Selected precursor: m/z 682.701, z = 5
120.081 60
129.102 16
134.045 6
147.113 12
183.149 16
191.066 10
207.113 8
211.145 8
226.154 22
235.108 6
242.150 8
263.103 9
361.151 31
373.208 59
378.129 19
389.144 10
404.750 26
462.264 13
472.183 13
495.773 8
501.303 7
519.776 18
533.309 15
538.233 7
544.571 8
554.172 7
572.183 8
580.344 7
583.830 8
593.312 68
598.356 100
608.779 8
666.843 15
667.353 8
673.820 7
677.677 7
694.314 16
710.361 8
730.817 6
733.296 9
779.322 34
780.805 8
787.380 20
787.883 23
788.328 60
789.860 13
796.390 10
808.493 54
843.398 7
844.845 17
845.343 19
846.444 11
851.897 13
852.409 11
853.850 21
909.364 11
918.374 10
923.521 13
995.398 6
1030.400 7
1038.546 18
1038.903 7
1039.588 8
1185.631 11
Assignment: [+42.0106]-DGKDKAGLC[+57.0215]PDEDDMEGDSFFDDPIPKPEK
Match confidence: 90%
Alternatives: n/a
Explained intensity: 62%
Cleavages seen: 12 of 29
From protein: Centrosomal protein 43 (CEP43, O95684)
Species: Homo sapiens
Measured neutral mass: 3408.469 Da
Assignments: 598.356 = y5; 593.312 = y10++; 120.081 = F immonium; 373.208 = y3; 808.493 = y7; 404.750 = y7++; 787.883 = y14-H2O++ iso1; 226.154 = internal-PK; 787.380 = y14-H2O++; 845.343 = b15++; 378.129 = internal-FDD; 519.776 = y9++; 1038.546 = y9; 183.149 = internal-PI-CO; 129.102 = y1-H2O; 666.843 = y11++; 851.897 = y15-H2O++; 923.521 = y8; 462.264 = y8++; 147.113 = y1; 796.390 = y14++; 263.103 = internal-FD; 207.113 = internal-SF-CO; 710.361 = y12++; 242.150 = y4-H2O++; 211.145 = internal-PI; 572.183 = internal-PDEDD; 580.344 = y5-H2O; 501.303 = y4; 1030.400 = b19-H2O++; 235.108 = internal-SF

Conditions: The sample derives from Homo sapiens. These are HCD spectra.